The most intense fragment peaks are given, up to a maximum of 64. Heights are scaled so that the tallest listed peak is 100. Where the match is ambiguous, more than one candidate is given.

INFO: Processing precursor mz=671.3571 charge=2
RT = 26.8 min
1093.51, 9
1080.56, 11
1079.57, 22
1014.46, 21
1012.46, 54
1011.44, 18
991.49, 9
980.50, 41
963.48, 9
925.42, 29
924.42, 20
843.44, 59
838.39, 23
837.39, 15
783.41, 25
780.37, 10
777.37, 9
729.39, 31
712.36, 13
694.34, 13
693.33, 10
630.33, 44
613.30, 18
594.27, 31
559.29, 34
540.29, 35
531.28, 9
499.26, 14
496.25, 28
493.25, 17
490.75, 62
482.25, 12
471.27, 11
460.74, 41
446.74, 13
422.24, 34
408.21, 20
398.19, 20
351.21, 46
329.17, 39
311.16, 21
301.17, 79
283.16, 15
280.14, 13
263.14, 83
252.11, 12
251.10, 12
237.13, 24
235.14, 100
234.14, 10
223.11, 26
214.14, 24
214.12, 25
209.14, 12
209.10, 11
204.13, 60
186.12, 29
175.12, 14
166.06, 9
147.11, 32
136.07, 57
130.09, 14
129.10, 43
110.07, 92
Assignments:
ion	m/z
a2+	235.14
immonium H	110.07
b2+	263.14
y9++	490.75
y2+	204.13
y8+	843.44
immonium Y	136.07
y3+	351.21
y6+	630.33
y1-H2O+	129.10
y9+	980.50
b8++	460.74
y10++	540.29
y4+	422.24
y5+	559.29
y1+	147.11
y7+	729.39
y2-H2O+	186.12
b9++	496.25
b7+	783.41
internal NV	214.12
internal VH	237.13
y10+	1079.57
b5+	613.30
y1-NH3+	130.09
b4+	499.26
b6+	712.36
internal AHA	280.14
internal HN	252.11
internal VH-CO	209.14
internal AH	209.10
a4+	471.27
y9-NH3+	963.48
b9+	991.49
Proposed peptide: YVVHNVAHAFGK
Probability correct: 99%
Modifications: none | Calculated monoisotopic mass: 1340.6990 Da | Error: +0.5 ppm | Intensity explained: 66% | Bonds covered: 10 of 11 | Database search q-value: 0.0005 | Precursor neutral mass: 1340.700 Da | Residues the ladder does not order: Y1-V2

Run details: Proteins were digested with trypsin. What were the spectra measured on? Q Exactive HF-X.